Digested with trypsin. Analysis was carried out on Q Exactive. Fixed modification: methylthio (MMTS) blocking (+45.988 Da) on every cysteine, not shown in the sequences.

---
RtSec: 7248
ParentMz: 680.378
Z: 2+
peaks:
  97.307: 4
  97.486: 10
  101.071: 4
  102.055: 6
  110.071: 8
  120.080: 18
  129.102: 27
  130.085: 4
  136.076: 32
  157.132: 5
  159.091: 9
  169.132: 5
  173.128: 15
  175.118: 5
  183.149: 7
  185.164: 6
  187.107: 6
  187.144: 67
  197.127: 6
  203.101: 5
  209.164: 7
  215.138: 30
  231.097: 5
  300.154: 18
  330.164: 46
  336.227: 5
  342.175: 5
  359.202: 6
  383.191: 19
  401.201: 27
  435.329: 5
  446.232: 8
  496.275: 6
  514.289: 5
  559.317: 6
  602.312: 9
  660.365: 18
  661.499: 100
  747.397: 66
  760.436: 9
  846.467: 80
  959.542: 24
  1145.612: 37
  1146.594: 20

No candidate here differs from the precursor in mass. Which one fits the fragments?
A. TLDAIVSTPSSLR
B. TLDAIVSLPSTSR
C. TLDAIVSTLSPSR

It is C, TLDAIVSTLSPSR. Matching the b and y ions to the spectrum gives 11 for A, 10 for B and 13 for C.

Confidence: 99%
Peak assignments:
- 175.118: y1
- 187.107: internal VS
- 187.144: a2
- 197.127: b2-H2O
- 215.138: b2
- 300.154: internal LDA
- 330.164: b3
- 342.175: y3-NH3
- 359.202: y3
- 383.191: b4-H2O
- 401.201: b4
- 446.232: y4
- 496.275: b5-H2O
- 514.289: b5
- 559.317: y5
- 660.365: y6
- 747.397: y7
- 846.467: y8
- 959.542: y9
- 1145.612: y11